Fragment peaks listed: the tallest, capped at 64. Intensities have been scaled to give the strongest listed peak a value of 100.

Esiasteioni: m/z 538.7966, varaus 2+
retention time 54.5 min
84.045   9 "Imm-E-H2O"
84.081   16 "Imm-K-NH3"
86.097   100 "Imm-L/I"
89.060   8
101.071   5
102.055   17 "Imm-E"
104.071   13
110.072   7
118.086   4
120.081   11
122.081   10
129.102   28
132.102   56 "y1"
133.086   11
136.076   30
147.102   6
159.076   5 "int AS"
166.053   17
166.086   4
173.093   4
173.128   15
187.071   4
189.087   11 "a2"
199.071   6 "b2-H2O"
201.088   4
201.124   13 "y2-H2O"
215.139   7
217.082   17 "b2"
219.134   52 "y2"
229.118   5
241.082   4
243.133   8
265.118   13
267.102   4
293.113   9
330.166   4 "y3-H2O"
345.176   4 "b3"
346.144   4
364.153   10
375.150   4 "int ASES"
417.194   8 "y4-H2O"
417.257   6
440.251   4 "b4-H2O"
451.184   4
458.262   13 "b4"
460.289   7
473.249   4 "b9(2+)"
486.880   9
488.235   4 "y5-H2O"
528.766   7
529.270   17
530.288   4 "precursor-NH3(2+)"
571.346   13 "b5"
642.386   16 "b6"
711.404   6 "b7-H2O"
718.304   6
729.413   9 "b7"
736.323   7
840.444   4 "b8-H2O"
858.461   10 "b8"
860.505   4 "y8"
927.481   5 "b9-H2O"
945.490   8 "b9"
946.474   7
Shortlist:
- SEKILASESI 0.99
Error: +2.4 ppm | Matched intensity: 57% | From protein: Protein ecdysoneless homolog (ECD, O95905) | Precursor neutral mass: 1075.579 Da

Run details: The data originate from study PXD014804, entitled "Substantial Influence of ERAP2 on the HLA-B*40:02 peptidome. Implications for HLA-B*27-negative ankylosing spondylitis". Sample organism: Homo sapiens. Sample details: strain: HMy2.C1R transfected with HLA-B*40:02; material: B lymphoblastoid cells; extract: HLA class I-bound peptides (W6/32 immunoaffinity, acid elution). Which protease was used? None; the peptides were measured undigested. Acquired on Q Exactive with HCD.